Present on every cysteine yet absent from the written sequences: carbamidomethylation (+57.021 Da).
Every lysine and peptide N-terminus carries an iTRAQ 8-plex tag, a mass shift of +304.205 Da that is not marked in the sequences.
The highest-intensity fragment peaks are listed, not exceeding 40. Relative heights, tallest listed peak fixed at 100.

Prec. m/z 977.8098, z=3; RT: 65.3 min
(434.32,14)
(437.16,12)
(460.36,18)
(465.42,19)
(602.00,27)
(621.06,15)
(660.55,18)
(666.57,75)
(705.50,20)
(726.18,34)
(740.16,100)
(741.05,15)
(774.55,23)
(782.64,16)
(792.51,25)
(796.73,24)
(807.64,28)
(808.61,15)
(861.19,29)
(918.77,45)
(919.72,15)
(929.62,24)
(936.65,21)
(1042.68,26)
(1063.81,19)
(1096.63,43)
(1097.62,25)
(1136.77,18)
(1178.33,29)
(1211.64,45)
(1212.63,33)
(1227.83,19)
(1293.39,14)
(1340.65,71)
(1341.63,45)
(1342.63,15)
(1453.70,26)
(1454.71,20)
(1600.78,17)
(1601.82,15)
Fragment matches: 434.32 -> b1, 460.36 -> y4, 465.42 -> b6²⁺, 602.00 -> b8²⁺, 660.55 -> y6, 666.57 -> b9²⁺, 705.50 -> b4, 740.16 -> b10²⁺, 774.55 -> b5-H2O, 792.51 -> b5, 796.73 -> b11²⁺, 807.64 -> y7, 808.61 -> y7+i, 861.19 -> b12²⁺, 918.77 -> b13²⁺, 929.62 -> b6, 936.65 -> y8, 1042.68 -> b7, 1096.63 -> y9, 1097.62 -> y9+i, 1136.77 -> b16²⁺, 1178.33 -> b17-H2O²⁺, 1211.64 -> y10, 1212.63 -> y10+i, 1227.83 -> b18-H2O²⁺, 1293.39 -> b19²⁺, 1340.65 -> y11, 1341.63 -> y11+i, 1453.70 -> y12, 1454.71 -> y12+i, 1600.78 -> y13, 1601.82 -> y13+i
Shortlist:
1) ETGLSHLCEFIEDCEFTVLATR | 0.99
PTMs: only the fixed ones
Molecular formula: C120[13C]7H199N32[15N]O42S2
Error: -0.7 ppm
Share of listed intensity explained: 87%
Source protein: Coatomer subunit gamma-1 (Copg1, Q4AEF8)
Order not fixed by the main ion series: T2-L4, T17-V18, A20-R22

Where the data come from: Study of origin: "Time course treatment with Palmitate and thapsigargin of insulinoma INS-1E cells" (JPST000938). The sample is from Rattus rattus. Experimental condition: material: INS-1E insulinoma cells; strain: INS-1E. The digestion used trypsin. Data were collected with CID fragmentation on LTQ Orbitrap Velos. Fragment masses are of low resolution, good to about 0.5 m/z.